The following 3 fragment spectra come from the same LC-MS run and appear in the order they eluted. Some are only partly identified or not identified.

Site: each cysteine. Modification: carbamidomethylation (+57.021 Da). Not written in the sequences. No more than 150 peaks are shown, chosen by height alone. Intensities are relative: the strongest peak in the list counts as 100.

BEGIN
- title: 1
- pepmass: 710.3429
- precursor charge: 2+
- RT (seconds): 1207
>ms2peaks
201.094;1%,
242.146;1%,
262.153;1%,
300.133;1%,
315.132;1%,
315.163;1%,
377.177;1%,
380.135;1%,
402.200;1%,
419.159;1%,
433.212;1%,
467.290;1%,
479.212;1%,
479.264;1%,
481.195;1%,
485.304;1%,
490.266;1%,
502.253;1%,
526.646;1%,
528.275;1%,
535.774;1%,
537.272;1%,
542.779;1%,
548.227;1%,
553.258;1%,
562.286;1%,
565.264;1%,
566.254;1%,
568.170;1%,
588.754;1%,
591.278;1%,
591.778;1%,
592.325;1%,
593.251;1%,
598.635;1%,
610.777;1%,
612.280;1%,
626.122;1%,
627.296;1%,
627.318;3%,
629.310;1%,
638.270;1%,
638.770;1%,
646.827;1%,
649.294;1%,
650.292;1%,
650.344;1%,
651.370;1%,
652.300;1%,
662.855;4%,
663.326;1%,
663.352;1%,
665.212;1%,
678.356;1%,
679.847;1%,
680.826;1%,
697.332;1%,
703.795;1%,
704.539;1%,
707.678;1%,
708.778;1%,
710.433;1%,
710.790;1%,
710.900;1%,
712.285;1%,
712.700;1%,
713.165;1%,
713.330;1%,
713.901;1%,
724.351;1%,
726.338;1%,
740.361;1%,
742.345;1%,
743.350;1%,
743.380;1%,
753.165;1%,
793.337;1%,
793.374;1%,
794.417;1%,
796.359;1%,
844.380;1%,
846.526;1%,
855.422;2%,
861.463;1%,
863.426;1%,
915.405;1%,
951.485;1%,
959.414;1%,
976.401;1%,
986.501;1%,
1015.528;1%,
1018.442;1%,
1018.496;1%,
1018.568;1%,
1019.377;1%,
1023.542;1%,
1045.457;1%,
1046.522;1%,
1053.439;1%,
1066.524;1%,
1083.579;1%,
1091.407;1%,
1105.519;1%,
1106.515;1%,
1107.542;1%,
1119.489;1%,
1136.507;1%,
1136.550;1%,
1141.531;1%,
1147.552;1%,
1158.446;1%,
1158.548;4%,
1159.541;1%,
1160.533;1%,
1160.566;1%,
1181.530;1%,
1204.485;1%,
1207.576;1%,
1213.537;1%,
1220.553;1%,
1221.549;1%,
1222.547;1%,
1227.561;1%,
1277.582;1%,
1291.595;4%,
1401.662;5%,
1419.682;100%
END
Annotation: 262.153 [y2+]; 377.177 [y3+]; 490.266 [y4+]; 627.318 [y5+]; 742.345 [y6+]; 855.422 [y7+]; 1018.496 [y8+]; 1105.519 [y9+]; 553.258 [y9++]; 1220.553 [y10+]; 610.777 [y10++]; 1291.595 [y11+]; 315.163 [b3+]; 402.200 [b4+]; 565.264 [b5+]; 678.356 [b6+]; 793.374 [b7+]; 1158.548 [b10+]; 724.351 [y6-H2O+]; 548.227 [b5-NH3+]; 1141.531 [b10-NH3+]; 1227.561 [b11-H2O+]; 1419.682 [parent+]; 1106.515 [y9+ isotope]; 1221.549 [y10+ isotope]
Ranking:
  KADSYIDHIDSR	probable
Formula: C60H94N18O22
Calculated monoisotopic mass: 1418.6790 Da
Precursor mass error: -5.5 ppm
Organism: Caulobacter vibrioides

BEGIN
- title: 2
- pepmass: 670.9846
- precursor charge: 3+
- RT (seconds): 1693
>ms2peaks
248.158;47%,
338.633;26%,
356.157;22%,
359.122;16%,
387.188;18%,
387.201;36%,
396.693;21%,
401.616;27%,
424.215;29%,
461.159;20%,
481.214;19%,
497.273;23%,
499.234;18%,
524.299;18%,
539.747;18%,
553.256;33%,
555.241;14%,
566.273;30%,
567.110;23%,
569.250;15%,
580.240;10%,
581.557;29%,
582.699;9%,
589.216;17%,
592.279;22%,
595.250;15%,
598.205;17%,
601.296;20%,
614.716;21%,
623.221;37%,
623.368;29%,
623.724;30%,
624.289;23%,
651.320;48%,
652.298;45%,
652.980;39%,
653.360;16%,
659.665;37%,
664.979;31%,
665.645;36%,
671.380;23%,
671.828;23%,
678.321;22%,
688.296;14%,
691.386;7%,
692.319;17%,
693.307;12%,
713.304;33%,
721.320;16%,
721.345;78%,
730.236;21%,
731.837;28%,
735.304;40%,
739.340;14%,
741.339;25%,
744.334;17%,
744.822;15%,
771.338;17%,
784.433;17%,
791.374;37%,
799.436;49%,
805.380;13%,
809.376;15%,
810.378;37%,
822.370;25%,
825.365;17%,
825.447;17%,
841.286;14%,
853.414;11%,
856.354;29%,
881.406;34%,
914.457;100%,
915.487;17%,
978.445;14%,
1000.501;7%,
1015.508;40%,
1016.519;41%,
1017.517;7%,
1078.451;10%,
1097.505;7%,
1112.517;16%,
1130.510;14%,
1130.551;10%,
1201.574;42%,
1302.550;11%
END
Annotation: 248.158 [y2+]; 524.299 [y4+]; 799.436 [y6+]; 914.457 [y7+]; 1015.508 [y8+]; 1130.551 [y9+]; 1201.574 [y10+]; 601.296 [y10++]; 652.298 [b7+]; 739.340 [b8+]; 810.378 [b9+]; 881.406 [b10+]; 1097.505 [b12+]; 744.334 [b15++]; 653.360 [y5-H2O+]; 1112.517 [y9-H2O+]; 592.279 [y10-H2O++]; 721.345 [y13-NH3++]; 721.320 [b8-H2O+]; 396.693 [b9-H2O++]; 978.445 [b11-H2O+]; 735.304 [b15-H2O++]; 853.414 [a10+]; 664.979 [parent-H2O+++]; 387.188 [int. SQ[Deamidated]AV]; 1016.519 [y8+ isotope]; 1017.517 [y8+ 2nd isotope]
Ranking:
  GAHSQ[Deamidated]AVSAADTDQFYLTK	uncertain

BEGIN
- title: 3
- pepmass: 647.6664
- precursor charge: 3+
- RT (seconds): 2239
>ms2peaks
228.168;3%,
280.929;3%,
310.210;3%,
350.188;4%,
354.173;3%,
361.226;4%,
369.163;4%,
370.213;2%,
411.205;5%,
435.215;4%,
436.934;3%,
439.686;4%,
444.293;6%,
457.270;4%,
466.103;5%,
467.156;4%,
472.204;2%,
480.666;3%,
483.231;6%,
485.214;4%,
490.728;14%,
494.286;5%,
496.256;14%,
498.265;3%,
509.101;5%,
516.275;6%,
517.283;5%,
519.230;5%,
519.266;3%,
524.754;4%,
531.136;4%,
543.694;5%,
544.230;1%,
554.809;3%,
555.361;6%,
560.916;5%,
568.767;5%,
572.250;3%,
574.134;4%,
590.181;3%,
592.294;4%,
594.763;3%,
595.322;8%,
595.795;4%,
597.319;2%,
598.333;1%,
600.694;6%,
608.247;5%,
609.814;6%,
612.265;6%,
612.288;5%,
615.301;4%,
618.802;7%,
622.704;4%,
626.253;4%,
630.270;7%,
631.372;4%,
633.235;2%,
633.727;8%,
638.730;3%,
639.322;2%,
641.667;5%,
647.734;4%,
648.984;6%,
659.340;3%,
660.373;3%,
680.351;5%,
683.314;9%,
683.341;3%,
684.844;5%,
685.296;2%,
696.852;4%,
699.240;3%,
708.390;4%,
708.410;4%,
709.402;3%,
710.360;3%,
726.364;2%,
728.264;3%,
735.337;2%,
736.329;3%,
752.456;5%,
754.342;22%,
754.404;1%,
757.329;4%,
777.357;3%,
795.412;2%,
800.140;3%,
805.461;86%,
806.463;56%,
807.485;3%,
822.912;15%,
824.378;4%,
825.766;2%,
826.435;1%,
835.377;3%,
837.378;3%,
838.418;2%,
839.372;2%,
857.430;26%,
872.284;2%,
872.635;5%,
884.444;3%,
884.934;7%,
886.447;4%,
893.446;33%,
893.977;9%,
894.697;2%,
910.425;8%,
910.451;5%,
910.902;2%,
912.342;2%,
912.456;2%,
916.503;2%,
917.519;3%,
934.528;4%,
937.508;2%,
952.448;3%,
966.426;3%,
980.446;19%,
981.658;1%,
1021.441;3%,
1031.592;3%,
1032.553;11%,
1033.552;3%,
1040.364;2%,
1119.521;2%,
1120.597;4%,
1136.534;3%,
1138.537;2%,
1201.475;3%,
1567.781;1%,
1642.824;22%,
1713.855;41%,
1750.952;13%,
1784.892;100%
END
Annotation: 496.256 [y4+]; 595.322 [y5+]; 708.410 [y6+]; 805.461 [y7+]; 516.275 [y9++]; 1642.824 [y14+]; 1713.855 [y15+]; 857.430 [y15++]; 1784.892 [y16+]; 795.412 [b8+]; 910.425 [b9+]; 1136.534 [b11+]; 568.767 [b11++]; 916.503 [y8-H2O+]; 884.444 [y16-NH3++]; 641.667 [parent-H2O+++]; 310.210 [int. PLV]; 483.231 [int. RPND]; 806.463 [y7+ isotope]
Ranking:
  GVAAERPNDPEPLVFMAK	probable
Formula: C86H137N23O26S
Calculated monoisotopic mass: 1939.9826 Da
Precursor mass error: -2.7 ppm
Organism: Caulobacter vibrioides

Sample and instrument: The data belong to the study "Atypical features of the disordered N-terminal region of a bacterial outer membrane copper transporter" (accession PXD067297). The sample was sourced from Caulobacter vibrioides NA1000. Peptides were generated by digestion with trypsin. Measured on timsTOF Pro.